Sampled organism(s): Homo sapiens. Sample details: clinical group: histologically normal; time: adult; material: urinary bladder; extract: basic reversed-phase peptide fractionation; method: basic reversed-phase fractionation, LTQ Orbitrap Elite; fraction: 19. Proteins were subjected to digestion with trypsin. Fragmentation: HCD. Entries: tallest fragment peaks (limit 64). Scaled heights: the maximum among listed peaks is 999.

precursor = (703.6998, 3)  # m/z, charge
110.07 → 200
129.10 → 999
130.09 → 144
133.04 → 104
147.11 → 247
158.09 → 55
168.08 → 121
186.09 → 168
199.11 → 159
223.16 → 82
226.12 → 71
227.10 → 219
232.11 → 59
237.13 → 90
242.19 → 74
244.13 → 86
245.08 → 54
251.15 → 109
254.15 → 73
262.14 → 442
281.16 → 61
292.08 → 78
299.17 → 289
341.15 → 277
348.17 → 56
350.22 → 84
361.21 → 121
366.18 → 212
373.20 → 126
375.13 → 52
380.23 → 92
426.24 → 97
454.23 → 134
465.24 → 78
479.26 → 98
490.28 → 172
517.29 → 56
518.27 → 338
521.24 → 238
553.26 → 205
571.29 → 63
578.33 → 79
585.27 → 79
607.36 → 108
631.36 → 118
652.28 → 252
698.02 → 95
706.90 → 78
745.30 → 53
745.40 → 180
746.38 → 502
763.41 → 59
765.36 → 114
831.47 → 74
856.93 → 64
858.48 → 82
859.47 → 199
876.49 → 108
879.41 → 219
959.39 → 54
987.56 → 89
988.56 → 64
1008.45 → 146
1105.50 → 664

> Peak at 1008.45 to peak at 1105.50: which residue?
The distance between the peaks is 97.05, which fits the residue mass of proline (P), 97.05.

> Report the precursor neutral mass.
From (m/z − 1.00728) × 3 we get 2108.078 Da.

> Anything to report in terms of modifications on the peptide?
Yes. Modification(s): carbamidomethylation on C15 and deamidation on N17.

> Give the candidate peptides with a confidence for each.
{"QGIVHLDLKPENIMC(+57.02)VN(+0.98)K": 0.99}

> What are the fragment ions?
y1-H2O+ = 129.10 | y9+ = 1105.50 | b7-NH3+ = 746.38 | y2+ = 262.14 | b5-NH3+ = 518.27 | b3+ = 299.17 | int(PEN) = 341.15 | y5+ = 652.28 | y1+ = 147.11 | y4+ = 521.24 | y7+ = 879.41 | int(PE) = 227.10 | int(HLD) = 366.18 | y9++ = 553.26 | immonium H = 110.07 | b8-NH3+ = 859.47 | b7-H2O+ = 745.40 | b2+ = 186.09 | int(PE-CO) = 199.11 | y8+ = 1008.45 | y1-NH3+ = 130.09 | int(PENI) = 454.23 | b7-H2O++ = 373.20 | b2-H2O+ = 168.08 | y3+ = 361.21 | b6-NH3+ = 631.36 | y6+ = 765.36 | int(HL) = 251.15 | b8+ = 876.49 | immonium C(cam) = 133.04 | int(HLDL) = 479.26 | prec-NH3+++ = 698.02 | b4-H2O+ = 380.23 | int(VH) = 237.13 | b9-NH3+ = 987.56 | y2-H2O+ = 244.13 | int(IVH) = 350.22 | int(HL-CO) = 223.16 | b8-H2O+ = 858.48 | int(VHLD) = 465.24 | int(MC(+57.02)) = 292.08 | int(LK) = 242.19 | b3-H2O+ = 281.16 | b7+ = 763.41 | b5-H2O+ = 517.29 | a2+ = 158.09 | int(PENIMC(+57.02)) = 745.30 | int(C(+57.02)VN(+0.98)) = 375.13